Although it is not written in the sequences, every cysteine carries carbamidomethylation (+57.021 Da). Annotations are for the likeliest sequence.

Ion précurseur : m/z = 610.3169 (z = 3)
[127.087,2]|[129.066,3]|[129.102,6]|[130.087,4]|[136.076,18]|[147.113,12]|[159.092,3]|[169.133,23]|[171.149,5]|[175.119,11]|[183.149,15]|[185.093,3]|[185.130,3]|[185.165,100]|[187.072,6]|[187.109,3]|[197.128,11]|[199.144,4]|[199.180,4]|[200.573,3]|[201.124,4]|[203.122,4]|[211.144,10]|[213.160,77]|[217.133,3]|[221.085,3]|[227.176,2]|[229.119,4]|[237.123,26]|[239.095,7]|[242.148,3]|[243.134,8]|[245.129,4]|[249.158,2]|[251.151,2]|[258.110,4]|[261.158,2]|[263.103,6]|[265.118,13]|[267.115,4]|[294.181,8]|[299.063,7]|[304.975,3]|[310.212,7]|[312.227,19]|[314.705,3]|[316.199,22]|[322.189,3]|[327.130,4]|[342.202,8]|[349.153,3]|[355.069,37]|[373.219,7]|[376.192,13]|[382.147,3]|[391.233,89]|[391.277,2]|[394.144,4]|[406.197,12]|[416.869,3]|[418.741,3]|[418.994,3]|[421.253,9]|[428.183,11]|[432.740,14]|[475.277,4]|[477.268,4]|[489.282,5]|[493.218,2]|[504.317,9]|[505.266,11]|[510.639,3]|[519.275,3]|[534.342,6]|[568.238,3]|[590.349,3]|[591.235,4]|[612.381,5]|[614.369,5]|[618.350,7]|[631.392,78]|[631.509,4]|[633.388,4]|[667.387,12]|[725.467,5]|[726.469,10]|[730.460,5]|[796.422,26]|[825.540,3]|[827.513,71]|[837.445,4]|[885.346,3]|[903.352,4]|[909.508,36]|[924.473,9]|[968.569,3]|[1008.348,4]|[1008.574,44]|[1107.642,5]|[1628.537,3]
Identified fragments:
y1 +R	175.12
y2 +F	322.19
y3 +V	421.25
y4 +I	534.34
y5 +P	631.39
y5²⁺	316.20
y6 +V	730.46
y7 +P	827.51
b2 +TY	265.12
b3 +Y	428.18
b8	903.35
y5-NH3	614.37
b8-H2O	885.35
a2	237.12
AGE internal	258.11
PVP internal	294.18
VPI internal	310.21
immonium Y	136.08
Best match: TYYMSAGEVPVPIVFR
How sure: 99%
Modifications: none
Chemical formula: C86H129N19O23S
Mass error: +3.2 ppm
Bond coverage: 10 of 15
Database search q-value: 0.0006
Observed mass: 1827.929 Da
Order taken from the database: T1-Y2, M4-E8

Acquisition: The peptides result from digestion with trypsin. Recorded with HCD fragmentation (instrument: Q Exactive HF-X).